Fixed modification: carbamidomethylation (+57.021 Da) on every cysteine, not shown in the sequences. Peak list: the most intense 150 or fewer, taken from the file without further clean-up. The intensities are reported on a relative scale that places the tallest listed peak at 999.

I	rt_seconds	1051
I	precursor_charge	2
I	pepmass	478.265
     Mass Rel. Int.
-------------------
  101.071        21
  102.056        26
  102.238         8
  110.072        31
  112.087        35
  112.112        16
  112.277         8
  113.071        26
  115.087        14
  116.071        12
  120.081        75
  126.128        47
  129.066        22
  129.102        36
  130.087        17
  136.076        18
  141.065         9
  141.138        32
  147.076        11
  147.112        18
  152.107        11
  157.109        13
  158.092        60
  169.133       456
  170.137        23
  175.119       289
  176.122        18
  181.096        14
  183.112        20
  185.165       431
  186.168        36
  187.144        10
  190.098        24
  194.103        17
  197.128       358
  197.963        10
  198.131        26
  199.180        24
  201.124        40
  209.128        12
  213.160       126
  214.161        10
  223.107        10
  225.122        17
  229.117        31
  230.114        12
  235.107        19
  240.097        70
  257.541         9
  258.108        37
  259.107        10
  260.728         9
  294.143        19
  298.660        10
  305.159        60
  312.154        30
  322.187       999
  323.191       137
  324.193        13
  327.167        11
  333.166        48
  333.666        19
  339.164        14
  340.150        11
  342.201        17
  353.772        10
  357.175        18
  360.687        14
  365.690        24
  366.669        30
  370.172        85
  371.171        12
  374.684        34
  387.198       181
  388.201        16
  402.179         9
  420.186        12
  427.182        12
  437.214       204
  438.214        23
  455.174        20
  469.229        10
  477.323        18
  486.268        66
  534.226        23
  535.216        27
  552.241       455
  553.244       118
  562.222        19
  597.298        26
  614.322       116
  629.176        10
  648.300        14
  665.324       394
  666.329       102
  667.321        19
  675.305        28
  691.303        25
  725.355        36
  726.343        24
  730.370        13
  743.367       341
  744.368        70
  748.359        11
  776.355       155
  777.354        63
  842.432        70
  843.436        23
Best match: LVEQVPDR
Posterior probability: 99%
Next best: nothing close
Modifications: none
Formula: C41H70N12O14
Calculated monoisotopic mass: 954.5134 Da
Cleavages seen: 6 of 7
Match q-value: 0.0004
Protein match: Telomere length regulation protein TEL2 homolog (TELO2, Q9Y4R8)
Residues: 255-262
Organism: Homo sapiens
Residues the ladder does not order: P6-D7
Assignments: 101.071 is imm. Q, 102.056 is imm. E, 112.087 is imm. R-NH3, 157.109 is y1-H2O, 158.092 is y1-NH3, 175.119 is y1, 176.122 is y1 iso1, 185.165 is a2, 186.168 is a2 iso1, 213.160 is b2, 214.161 is b2 iso1, 298.660 is y5-H2O²⁺, 312.154 is VPD internal, 339.164 is VEQ-H2O internal, 342.201 is b3, 357.175 is VEQ internal, 370.172 is y3-NH3, 387.198 is y3, 388.201 is y3 iso1, 486.268 is y4, 597.298 is y5-NH3, 614.322 is y5, 725.355 is y6-H2O, 726.343 is y6-NH3, 743.367 is y6, 744.368 is y6 iso1, 842.432 is y7, 843.436 is y7 iso1

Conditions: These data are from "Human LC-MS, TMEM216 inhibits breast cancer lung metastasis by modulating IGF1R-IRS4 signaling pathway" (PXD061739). organism=Homo sapiens. Recorded for this sample: strain: 293FT; material: cells; genotype: Flag-TMEM216 expression; treatment: Flag pull-down, bait TMEM216; extract: anti-Flag affinity eluate, SDS-PAGE gel band. Peptides were generated by digestion with trypsin. MS instrument: Q Exactive | fragmentation: HCD.